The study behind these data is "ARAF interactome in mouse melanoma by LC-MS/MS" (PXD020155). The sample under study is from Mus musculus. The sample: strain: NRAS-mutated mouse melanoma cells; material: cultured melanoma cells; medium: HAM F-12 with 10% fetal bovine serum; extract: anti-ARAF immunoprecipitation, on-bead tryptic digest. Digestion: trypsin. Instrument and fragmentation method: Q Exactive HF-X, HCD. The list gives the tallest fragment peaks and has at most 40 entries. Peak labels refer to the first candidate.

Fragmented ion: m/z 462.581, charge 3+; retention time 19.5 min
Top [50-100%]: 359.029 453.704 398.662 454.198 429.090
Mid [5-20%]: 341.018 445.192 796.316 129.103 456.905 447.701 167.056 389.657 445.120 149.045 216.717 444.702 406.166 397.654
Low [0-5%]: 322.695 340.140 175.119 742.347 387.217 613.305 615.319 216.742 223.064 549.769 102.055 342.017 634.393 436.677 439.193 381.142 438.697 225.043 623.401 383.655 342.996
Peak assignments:
* 175.119 = y1 +R
* 322.695 = y5^2+
* 387.217 = y6^2+ +E
* 615.319 = y10^2+
* 613.305 = b5
* 742.347 = b6 +E
* 549.769 = b9^2+ +AER
* 456.905 = precursor-NH3^3+
* 102.055 = E immonium
Ranking:
  RQAQEEAERLR, probability 0.90
Mods: none; Elemental formula: C55H96N22O20; Theoretical neutral mass: 1384.7171 Da; Share of listed intensity explained: 8%; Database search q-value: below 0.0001; Protein's organism: Mus musculus; Neutral mass: 1384.721 Da